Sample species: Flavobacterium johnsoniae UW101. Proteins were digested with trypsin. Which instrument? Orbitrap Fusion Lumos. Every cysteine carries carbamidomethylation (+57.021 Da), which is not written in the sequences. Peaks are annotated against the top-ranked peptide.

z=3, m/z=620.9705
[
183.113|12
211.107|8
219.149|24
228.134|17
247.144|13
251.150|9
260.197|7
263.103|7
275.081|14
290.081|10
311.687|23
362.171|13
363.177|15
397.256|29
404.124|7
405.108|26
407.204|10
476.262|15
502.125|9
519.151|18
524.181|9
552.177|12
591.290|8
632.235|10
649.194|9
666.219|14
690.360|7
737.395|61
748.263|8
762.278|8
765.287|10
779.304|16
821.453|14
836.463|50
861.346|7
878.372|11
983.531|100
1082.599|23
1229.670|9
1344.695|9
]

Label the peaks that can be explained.
260.197 -> y2 +LK; 397.256 -> y3 +H; 311.687 -> y5^2 +PQ; 737.395 -> y6 +D; 836.463 -> y7 +V; 983.531 -> y8 +F; 1082.599 -> y9 +V; 1229.670 -> y10 +F; 1344.695 -> y11 +D; 228.134 -> b2 +IN; 632.235 -> b5 +CED; 779.304 -> b6 +F; 878.372 -> b7 +V; 211.107 -> b2-17; 762.278 -> b6-17; 861.346 -> b7-17; 219.149 -> internal FV-28; 247.144 -> internal FV; 251.150 -> internal HL; 263.103 -> internal DF; 275.081 -> internal NC; 290.081 -> internal CE; 362.171 -> internal DFV; 363.177 -> internal PQH; 404.124 -> internal NCE; 405.108 -> internal CED; 476.262 -> internal PQHL; 519.151 -> internal NCED; 552.177 -> internal CEDF

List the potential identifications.
INCEDFVFVDPQHLK - very high, 99%

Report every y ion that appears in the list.
y2, y3, y5, y6, y7, y8, y9, y10 and y11.

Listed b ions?
b2, b5, b6 and b7.

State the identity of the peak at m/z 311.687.
The signal at m/z 311.687 corresponds to y5^2, namely the last 5 residues (PQHLK), charge 2+.